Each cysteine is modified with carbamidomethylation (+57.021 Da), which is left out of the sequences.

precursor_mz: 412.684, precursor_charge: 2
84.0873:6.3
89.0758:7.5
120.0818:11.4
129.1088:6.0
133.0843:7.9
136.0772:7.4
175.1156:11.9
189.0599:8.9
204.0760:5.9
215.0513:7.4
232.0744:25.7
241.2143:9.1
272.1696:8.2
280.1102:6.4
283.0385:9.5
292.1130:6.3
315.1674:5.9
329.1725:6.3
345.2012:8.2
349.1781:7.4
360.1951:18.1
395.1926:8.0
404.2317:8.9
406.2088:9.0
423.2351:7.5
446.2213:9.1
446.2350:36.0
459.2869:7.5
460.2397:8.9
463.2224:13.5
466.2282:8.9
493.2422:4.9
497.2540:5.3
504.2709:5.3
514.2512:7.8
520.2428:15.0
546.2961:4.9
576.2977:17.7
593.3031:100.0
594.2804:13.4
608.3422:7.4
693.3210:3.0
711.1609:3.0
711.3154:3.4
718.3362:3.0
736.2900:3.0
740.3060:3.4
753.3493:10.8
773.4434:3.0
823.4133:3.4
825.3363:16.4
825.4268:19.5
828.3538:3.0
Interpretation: ACFSSPR
Posterior probability: 90%
Close rivals: n/a
Modifications: only the fixed ones
Chemical formula: C34H53N11O11S
Calculated mass: 823.3647 Da
Matched intensity: 34%
Backbone bonds with an ion: 4 of 6
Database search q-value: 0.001
Source protein: Ribosomal RNA small subunit methyltransferase A (rsmA, O25972)
Position in protein: 214-220
Measured neutral mass: 823.353 Da
Fragment assignments: {"593.3031": "y(5)", "446.2350": "y(4)", "232.0744": "b(2)", "175.1156": "y(1)", "120.0818": "immonium F", "272.1696": "y(2)"}

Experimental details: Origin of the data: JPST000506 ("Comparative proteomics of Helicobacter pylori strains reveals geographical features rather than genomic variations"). Cleavage enzyme: trypsin.